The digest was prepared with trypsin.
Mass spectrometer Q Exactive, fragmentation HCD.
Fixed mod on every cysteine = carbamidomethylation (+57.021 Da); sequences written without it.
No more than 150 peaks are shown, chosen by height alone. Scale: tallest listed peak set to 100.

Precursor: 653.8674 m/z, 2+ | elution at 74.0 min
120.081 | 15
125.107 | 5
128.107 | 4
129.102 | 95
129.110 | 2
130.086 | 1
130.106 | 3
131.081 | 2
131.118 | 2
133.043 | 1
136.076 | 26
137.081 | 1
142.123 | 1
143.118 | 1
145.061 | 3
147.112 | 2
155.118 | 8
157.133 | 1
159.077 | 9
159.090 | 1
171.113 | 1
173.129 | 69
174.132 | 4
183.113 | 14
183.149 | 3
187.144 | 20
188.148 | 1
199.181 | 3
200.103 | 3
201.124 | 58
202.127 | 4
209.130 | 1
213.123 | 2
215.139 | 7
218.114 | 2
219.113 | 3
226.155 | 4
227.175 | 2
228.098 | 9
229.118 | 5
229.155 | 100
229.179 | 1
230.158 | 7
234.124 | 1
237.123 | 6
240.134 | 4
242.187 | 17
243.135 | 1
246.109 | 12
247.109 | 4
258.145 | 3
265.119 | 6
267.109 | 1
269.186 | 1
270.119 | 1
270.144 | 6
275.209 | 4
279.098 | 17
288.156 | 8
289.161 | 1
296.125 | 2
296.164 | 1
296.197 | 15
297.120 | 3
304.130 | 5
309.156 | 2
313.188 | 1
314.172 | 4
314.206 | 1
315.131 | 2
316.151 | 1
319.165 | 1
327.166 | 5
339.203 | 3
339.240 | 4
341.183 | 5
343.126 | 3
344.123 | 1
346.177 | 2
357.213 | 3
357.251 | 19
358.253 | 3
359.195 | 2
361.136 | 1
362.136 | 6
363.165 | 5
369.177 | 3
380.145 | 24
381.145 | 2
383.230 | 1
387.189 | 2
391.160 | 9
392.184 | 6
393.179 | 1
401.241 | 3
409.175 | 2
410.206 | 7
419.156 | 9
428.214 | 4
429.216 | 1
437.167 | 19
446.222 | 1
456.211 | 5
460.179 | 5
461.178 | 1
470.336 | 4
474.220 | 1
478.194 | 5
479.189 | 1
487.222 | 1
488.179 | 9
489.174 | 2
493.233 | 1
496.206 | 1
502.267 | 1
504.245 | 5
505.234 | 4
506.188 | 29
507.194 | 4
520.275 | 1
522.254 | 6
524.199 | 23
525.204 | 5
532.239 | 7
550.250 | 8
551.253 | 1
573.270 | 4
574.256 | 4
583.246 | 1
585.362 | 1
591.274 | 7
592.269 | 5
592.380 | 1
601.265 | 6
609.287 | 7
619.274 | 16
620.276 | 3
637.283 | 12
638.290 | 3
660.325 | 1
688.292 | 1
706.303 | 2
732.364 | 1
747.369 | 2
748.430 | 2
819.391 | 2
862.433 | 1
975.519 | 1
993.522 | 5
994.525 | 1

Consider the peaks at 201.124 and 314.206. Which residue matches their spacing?
For a gap of 113.082, the match is leucine or isoleucine (L/I), with residue mass 113.084.

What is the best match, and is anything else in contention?
LSISGTYDLKPL
ID confidence: secure
Alternative assignments: none close

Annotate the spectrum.
mz,ion
229.155,y2
357.251,y3
470.336,y4
585.362,y5
748.430,y6
993.522,y9
201.124,b2
314.206,b3
401.241,b4
339.240,y3-H2O
975.519,y9-H2O
183.113,b2-H2O
296.197,b3-H2O
383.230,b4-H2O
819.391,b8-H2O
173.129,a2
228.098,internal SGT-H2O
240.134,internal ISG-H2O
246.109,internal SGT
258.145,internal ISG
270.144,internal SIS-H2O
288.156,internal SIS
357.213,internal DLK
359.195,internal ISGT
362.136,internal TYD-H2O
380.145,internal TYD
392.184,internal YDL
409.175,internal SGTY
437.167,internal GTYD
493.233,internal TYDL
520.275,internal YDLK
136.076,imm. Y
137.081,imm. Y isotope
174.132,a2 isotope
202.127,b2 isotope
230.158,y2 isotope
247.109,internal SGT isotope
289.161,internal SIS isotope
358.253,y3 isotope
381.145,internal TYD isotope
994.525,y9 isotope

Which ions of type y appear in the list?
y2, y3, y4, y5, y6 and y9.

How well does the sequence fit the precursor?
Theoretical m/z 653.8663; mass error +1.7 ppm.

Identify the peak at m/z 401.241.
The identity of the m/z 401.241 peak is b4: the first 4 residues (LSIS), charge 1+.

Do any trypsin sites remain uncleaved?
None.